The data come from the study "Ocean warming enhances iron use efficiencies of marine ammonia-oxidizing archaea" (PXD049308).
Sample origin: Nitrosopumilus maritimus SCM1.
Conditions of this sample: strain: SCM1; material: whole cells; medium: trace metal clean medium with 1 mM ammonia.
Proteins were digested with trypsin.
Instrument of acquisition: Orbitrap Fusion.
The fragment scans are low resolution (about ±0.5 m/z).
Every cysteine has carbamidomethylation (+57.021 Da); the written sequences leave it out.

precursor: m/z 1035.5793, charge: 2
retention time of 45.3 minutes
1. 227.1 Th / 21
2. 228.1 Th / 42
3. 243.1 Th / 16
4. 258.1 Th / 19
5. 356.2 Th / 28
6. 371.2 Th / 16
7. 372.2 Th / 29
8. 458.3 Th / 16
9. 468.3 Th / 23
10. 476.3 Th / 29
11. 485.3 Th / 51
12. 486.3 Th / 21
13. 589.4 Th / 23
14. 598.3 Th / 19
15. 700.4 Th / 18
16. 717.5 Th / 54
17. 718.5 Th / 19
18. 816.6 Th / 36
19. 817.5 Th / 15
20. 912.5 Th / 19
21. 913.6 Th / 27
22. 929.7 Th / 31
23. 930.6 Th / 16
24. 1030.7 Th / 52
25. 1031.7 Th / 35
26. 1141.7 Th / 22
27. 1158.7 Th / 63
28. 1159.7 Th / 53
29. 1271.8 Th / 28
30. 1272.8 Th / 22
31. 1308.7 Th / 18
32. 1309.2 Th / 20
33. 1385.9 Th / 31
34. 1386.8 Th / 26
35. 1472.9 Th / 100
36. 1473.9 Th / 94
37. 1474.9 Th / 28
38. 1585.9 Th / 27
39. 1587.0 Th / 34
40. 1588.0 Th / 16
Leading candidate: LNQEISNLQTLVQIESLK (near certain, 99%)
Calculated monoisotopic mass: 2069.1368 Da; Matched intensity: 81%; Cleavages seen: 13 of 17; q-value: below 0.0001; Source protein: Uncharacterized protein (Nmar_1738, A9A2V7); Protein's organism: Nitrosopumilus maritimus; Precursor neutral mass: 2069.144 Da; Residues whose order the peaks leave open: L1-N2, E15-K18
Interpreted peaks:
b2: 228.1
b3: 356.2
y4-H2O: 458.3
b4-NH3: 468.3
y4: 476.3
b4: 485.3
b4+i: 486.3
y5: 589.4
b5: 598.3
y6-NH3: 700.4
y6: 717.5
y6+i: 718.5
y7: 816.6
y7+i: 817.5
b8: 912.5
y8: 929.7
y8+i: 930.6
y9: 1030.7
y9+i: 1031.7
b10: 1141.7
y10: 1158.7
y10+i: 1159.7
y11: 1271.8
y11+i: 1272.8
y12: 1385.9
y12+i: 1386.8
y13: 1472.9
y13+i: 1473.9
y14: 1585.9